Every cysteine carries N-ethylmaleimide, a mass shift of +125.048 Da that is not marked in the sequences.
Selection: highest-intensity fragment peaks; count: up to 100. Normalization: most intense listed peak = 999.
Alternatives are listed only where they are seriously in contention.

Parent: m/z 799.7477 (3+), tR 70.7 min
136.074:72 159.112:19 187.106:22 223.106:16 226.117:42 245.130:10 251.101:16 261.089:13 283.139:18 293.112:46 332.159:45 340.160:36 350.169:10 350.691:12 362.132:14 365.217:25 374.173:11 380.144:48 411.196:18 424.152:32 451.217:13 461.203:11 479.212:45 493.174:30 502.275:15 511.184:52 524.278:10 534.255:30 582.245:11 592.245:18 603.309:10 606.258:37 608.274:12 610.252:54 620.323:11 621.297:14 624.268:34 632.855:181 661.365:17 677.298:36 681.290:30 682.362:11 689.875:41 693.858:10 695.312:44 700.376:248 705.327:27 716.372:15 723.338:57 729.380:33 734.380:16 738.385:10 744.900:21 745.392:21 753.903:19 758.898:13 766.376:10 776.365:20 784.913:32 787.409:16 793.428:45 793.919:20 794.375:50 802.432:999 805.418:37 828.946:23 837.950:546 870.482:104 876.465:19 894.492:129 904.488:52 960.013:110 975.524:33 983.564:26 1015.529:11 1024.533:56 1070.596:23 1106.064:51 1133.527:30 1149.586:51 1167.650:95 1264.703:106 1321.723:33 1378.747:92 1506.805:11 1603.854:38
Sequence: VSYEMIAPQGGPPSIAVPTHFAK
Match confidence: 0.99
Modified residues: none
Molecular formula: C110H169N27O31S
Monoisotopic mass: 2396.2199 Da
Share of listed intensity explained: 87%
Backbone bonds with an ion: 18 of 22
Precursor neutral mass: 2396.221 Da
Matched peaks:
802.43 → y16++
837.95 → y17++
700.38 → y6+
632.86 → y12++
894.49 → y18++
960.01 → y19++
1264.70 → y12+
870.48 → y8+
1167.65 → y11+
1378.75 → y14+
136.07 → immonium Y
723.34 → b6+
1024.53 → y20++
610.25 → b5+
511.18 → internal SYEM
1106.06 → y21++
1149.59 → y22++
794.38 → b7+
380.14 → internal SYE
293.11 → internal YE
793.43 → y16-H2O++
479.21 → b4+
332.16 → b3-H2O+
226.12 → internal PQ
689.88 → y14++
1603.85 → y16+
340.16 → internal PQGG
1321.72 → y13+
424.15 → internal YEM
1133.53 → b11+
705.33 → b6-H2O+
983.56 → y9+
365.22 → y3+
828.95 → y17-H2O++
1070.60 → y10+
187.11 → b2+
745.39 → y15-NH3++
744.90 → y15-H2O++
793.92 → y16-NH3++
776.37 → b7-H2O+
753.90 → y15++
159.11 → a2+
283.14 → internal PQG
592.25 → b5-H2O+
661.37 → y13++
223.11 → internal SY-CO
251.10 → internal SY
502.28 → y4+
362.13 → internal SYE-H2O
451.22 → a4+
261.09 → internal EM
350.69 → y6++
374.17 → internal EMI
1015.53 → y20-H2O++
682.36 → y6-H2O+
461.20 → b4-H2O+
1506.81 → y15+
766.38 → a7+
245.13 → internal MI
350.17 → b3+

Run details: Species in the dataset: Yarrowia lipolytica and Rhodotorula toruloides. Sample conditions: strain: IFO0880; material: cells; method: label-free data-dependent acquisition, Orbitrap Fusion Lumos. Protein digestion was performed with trypsin. Peptide fragmentation: HCD.